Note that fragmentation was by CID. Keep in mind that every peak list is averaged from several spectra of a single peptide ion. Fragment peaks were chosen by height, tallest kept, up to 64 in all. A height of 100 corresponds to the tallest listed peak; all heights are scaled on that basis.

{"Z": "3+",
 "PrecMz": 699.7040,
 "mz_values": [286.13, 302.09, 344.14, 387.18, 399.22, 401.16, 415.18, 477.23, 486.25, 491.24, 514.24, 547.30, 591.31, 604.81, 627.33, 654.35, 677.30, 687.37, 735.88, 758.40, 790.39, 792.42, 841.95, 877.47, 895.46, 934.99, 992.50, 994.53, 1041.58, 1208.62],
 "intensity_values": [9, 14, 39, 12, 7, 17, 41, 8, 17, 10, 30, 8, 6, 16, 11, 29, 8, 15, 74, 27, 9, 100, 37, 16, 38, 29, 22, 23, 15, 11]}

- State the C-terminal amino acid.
  K = lysine.

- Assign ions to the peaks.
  {"792.42": "y15 2+", "735.88": "y14 2+", "415.18": "b4", "344.14": "b3", "895.46": "y9", "841.95": "y16 2+", "514.24": "b5", "654.35": "y13 2+", "934.99": "y18 2+", "758.40": "y8", "994.53": "y10", "992.50": "y19 2+", "401.16": "int. DDAV", "486.25": "a5", "604.81": "y12 2+", "877.47": "y17 2+", "687.37": "y7", "302.09": "int. DDA", "387.18": "a4", "1208.62": "y12", "627.33": "b6", "491.24": "int. LYVD", "286.13": "int. DAV", "790.39": "b7", "477.23": "int. YVDV", "547.30": "y11 2+", "399.22": "int. DAVL"}

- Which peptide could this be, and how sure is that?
  LDDAVLYVDVVHANAAQGVK
Match confidence: 99%
Next best: none

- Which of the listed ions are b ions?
  b3, b4, b5, b6 and b7.

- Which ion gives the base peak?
  The peak at m/z 792.42 comes from y15 2+, that is, the last 15 residues (LYVDVVHANAAQGVK), charge 2+.